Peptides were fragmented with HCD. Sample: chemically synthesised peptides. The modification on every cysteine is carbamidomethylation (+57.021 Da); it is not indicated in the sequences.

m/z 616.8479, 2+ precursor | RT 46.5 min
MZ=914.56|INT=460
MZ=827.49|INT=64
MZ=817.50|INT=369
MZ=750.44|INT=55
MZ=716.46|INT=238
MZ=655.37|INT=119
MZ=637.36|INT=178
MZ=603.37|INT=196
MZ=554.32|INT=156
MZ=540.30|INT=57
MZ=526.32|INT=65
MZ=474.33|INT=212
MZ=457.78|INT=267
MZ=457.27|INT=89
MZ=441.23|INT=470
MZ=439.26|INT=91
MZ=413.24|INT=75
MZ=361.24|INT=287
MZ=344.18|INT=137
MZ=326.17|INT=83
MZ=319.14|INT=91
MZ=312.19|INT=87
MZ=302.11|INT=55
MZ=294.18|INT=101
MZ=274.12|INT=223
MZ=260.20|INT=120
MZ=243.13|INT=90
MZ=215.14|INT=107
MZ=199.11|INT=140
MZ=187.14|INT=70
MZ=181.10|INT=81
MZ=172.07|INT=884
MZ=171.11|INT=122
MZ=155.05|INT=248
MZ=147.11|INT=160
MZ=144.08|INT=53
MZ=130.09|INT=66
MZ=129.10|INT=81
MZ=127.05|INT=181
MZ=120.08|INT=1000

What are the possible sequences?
{"GNFPTLEITLK": "99%"}

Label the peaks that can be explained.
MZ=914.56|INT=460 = y8
MZ=827.49|INT=64 = unassigned
MZ=817.50|INT=369 = y7
MZ=750.44|INT=55 = unassigned
MZ=716.46|INT=238 = y6
MZ=655.37|INT=119 = internal-PTLEIT
MZ=637.36|INT=178 = unassigned
MZ=603.37|INT=196 = y5
MZ=554.32|INT=156 = internal-PTLEI
MZ=540.30|INT=57 = unassigned
MZ=526.32|INT=65 = unassigned
MZ=474.33|INT=212 = y4
MZ=457.78|INT=267 = y8++
MZ=457.27|INT=89 = internal-TLEI
MZ=441.23|INT=470 = internal-PTLE
MZ=439.26|INT=91 = unassigned
MZ=413.24|INT=75 = unassigned
MZ=361.24|INT=287 = y3
MZ=344.18|INT=137 = internal-TLE
MZ=326.17|INT=83 = internal-TLE-H2O
MZ=319.14|INT=91 = b3
MZ=312.19|INT=87 = internal-PTL
MZ=302.11|INT=55 = b3-NH3
MZ=294.18|INT=101 = internal-PTL-H2O
MZ=274.12|INT=223 = unassigned
MZ=260.20|INT=120 = y2
MZ=243.13|INT=90 = internal-LE
MZ=215.14|INT=107 = internal-TL
MZ=199.11|INT=140 = internal-PT
MZ=187.14|INT=70 = internal-TL-CO
MZ=181.10|INT=81 = internal-PT-H2O
MZ=172.07|INT=884 = b2
MZ=171.11|INT=122 = internal-PT-CO
MZ=155.05|INT=248 = b2-NH3
MZ=147.11|INT=160 = y1
MZ=144.08|INT=53 = a2
MZ=130.09|INT=66 = y1-NH3
MZ=129.10|INT=81 = y1-H2O
MZ=127.05|INT=181 = unassigned
MZ=120.08|INT=1000 = imm(F)

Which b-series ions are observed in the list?
b2 and b3.

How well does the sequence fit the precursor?
The theoretical value, m/z 616.8479, yields a relative error of 0.0 ppm.

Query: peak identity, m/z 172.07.
m/z: 172.07 | Ion: b2 | Description: the first 2 residues (GN), charge 1+

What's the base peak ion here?
The peak at m/z 120.08 is the ion imm(F), which here means the immonium ion of phenylalanine.